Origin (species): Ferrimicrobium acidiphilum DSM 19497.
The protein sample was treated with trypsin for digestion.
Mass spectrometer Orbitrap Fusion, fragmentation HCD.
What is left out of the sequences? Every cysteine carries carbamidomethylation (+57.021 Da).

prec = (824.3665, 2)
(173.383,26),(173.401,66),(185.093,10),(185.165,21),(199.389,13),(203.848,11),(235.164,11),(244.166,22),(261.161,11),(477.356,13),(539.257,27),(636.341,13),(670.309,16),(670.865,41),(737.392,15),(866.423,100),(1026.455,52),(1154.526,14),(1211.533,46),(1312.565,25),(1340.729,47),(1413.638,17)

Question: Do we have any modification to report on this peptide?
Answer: None to report.

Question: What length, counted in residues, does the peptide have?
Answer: Residue count: 14.

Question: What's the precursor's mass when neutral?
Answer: In daltons, 1646.718, from (m/z − 1.00728) × 2.

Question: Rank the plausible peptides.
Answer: {"SFTTGQCPVMSYNR": "confident, 99%"}

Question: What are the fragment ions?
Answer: 539.257 = y4; 670.309 = y5; 866.423 = y7; 1026.455 = y8; 1154.526 = y9; 1211.533 = y10; 1312.565 = y11; 1413.638 = y12

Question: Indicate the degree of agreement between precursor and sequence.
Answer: Error +0.2 ppm vs. calculated m/z 824.3663.

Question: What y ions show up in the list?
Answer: y4, y5, y7, y8, y9, y10, y11 and y12.